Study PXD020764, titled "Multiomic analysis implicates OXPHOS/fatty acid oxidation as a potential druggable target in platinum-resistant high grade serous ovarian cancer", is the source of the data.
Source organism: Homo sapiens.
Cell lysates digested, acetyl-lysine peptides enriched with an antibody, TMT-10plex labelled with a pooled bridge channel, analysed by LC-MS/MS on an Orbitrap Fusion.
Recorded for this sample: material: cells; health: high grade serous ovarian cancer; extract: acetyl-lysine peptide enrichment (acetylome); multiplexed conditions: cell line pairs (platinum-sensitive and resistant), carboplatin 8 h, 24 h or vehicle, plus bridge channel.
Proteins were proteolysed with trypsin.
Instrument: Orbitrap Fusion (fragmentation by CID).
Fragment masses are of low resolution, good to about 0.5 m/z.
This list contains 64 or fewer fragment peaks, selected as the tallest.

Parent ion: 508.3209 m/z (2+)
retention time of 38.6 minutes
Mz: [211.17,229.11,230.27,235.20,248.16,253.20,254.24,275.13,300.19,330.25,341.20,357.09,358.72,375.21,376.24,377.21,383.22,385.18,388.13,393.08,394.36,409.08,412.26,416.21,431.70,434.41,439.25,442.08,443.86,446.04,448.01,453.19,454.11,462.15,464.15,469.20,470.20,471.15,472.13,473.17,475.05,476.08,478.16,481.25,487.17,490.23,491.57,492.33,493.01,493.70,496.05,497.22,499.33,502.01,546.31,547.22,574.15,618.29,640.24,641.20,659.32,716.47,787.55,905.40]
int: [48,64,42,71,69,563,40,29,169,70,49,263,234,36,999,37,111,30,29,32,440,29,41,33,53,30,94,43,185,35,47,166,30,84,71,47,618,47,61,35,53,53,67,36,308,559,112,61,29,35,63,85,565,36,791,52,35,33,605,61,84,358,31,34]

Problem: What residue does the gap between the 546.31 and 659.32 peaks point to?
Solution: Gap 113.01: leucine or isoleucine (L/I), residue mass 113.08.

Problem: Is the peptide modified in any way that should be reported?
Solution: Yes. The peptide carries the following: acetylation on the N-terminus, acetylation on K6 and a TMT 6/10/11-plex tag on K7.

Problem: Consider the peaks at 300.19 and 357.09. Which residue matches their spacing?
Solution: The interval measures 56.90 and matches glycine (G), residue mass 57.02.

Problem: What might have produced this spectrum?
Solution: (ac)-SVAGLK(ac)K(tmt)
Conf.: secure

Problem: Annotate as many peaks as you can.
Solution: 376.24 y1+, 546.31 y2+, 470.20 b5+, 640.24 b6+, 499.33 parent-H2O++, 394.36 y5++, 716.47 y4+, 357.09 b4+, 358.72 y4++, 443.86 y6++, 300.19 b3+, 453.19 b5-NH3+, 659.32 y3+, 229.11 b2+, 641.20 b6+ iso1, 547.22 y2+ iso1, 471.15 b5+ iso1, 377.21 y1+ iso1, 787.55 y5+, 454.11 b5-NH3+ iso1

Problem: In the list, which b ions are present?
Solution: b2, b3, b4, b5 and b6.

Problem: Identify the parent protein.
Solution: Endophilin-A2 (SH3GL1, Q99961), residues 2 to 8 (not unique: other genes encoding it, 2).

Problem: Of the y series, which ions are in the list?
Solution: y1, y2, y3, y4, y5 and y6.

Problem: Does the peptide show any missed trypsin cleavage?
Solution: No missed cleavages.